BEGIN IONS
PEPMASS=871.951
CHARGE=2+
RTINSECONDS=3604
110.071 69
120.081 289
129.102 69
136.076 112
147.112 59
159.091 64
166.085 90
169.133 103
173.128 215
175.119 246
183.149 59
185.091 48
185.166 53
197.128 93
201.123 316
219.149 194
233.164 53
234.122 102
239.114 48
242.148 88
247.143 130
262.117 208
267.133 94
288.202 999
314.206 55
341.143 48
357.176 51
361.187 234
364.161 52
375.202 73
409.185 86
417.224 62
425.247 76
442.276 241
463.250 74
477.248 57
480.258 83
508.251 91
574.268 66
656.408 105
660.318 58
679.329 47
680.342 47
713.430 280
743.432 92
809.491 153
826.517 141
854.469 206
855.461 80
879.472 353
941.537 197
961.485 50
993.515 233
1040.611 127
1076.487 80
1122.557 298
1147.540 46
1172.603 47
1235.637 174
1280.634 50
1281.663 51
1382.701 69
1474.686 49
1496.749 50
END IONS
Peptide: VFNFIENPYRPVTF 99%
Modified residues: none; Monoisotopic mass: 1741.8828 Da; Share of listed intensity explained: 37%; Cleavages seen: 10 of 13; Observed mass: 1741.887 Da; Cleavage: one end was not made by the enzyme; Order not shown by the fragments: V1-F2, Y9-R10, P11-V12
Fragment assignments: 120.081 is imm(F), 136.076 is imm(Y), 166.085 is y1, 219.149 is a2, 247.143 is b2, 267.133 is y2, 341.143 is int ENP, 357.176 is int IEN, 361.187 is b3, 375.202 is int NFI, 409.185 is int FNF, 417.224 is int PYR, 463.250 is y4, 480.258 is a4, 508.251 is b4, 680.342 is b11-H2O++, 879.472 is y7, 961.485 is b8, 993.515 is y8, 1122.557 is y9, 1235.637 is y10, 1280.634 is b10, 1382.701 is y11, 1496.749 is y12

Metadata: Proteins were subjected to digestion with trypsin. The instrument was Q Exactive, and the fragmentation method was HCD.